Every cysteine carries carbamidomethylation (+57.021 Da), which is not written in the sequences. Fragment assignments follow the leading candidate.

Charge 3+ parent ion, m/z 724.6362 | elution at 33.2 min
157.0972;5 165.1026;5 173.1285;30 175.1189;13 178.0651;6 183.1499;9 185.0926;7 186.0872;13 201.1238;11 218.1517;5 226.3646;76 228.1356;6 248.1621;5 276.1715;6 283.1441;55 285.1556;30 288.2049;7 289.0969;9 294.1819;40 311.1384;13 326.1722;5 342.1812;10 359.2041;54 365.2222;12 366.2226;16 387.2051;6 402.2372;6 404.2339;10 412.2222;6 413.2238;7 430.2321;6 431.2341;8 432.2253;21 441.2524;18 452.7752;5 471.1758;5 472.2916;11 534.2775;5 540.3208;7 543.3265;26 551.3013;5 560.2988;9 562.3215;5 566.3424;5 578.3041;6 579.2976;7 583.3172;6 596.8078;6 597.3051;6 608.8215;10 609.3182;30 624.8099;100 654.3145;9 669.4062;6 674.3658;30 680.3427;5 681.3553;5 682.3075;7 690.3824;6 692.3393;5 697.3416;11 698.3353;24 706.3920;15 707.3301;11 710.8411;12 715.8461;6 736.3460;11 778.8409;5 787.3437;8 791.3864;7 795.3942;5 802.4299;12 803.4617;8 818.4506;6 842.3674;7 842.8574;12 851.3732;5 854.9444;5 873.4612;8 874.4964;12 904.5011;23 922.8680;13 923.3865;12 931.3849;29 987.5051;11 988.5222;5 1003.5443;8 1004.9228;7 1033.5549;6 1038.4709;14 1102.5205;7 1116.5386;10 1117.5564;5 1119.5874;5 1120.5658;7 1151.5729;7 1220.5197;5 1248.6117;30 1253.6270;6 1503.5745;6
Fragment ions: a2 (283.1441), y3 (359.2041), y6 (674.3658), y15²⁺ (931.3849), y5 (543.3265), y15-NH3²⁺ (922.8680), y1 (175.1189), b2 (311.1384), y14-NH3²⁺ (842.8574), y7 (802.4299), y4 (472.2916), y12²⁺ (707.3301), y9 (987.5051), y10 (1116.5386), y3-NH3 (342.1812), y13²⁺ (787.3437), y8 (873.4612), internal-MAIP (413.2238), y16²⁺ (1004.9228), y14-H2O²⁺ (842.3674), y11 (1253.6270), y4-NH3²⁺ (228.1356), b3 (471.1758), y14²⁺ (851.3732)
Proposed sequence: YFCQCCHENAQMAIPSR (99%)
Modifications: only the fixed ones
Monoisotopic mass: 2170.8805 Da
Precursor mass error: +2.9 ppm
Backbone bonds with an ion: 15 of 16
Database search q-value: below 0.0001
Source protein: Run domain Beclin-1-interacting and cysteine-rich domain-containing protein (RUBCN, Q92622)
Species: Homo sapiens
Residues the ladder does not order: P15-S16

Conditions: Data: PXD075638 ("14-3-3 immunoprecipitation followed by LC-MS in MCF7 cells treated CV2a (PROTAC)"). This sample is of Homo sapiens origin. Sample details: strain: MCF7; material: cells; extract: pan-14-3-3 immunoprecipitation. Proteolysis: trypsin. MS instrument: Orbitrap Exploris 480 | fragmentation: HCD.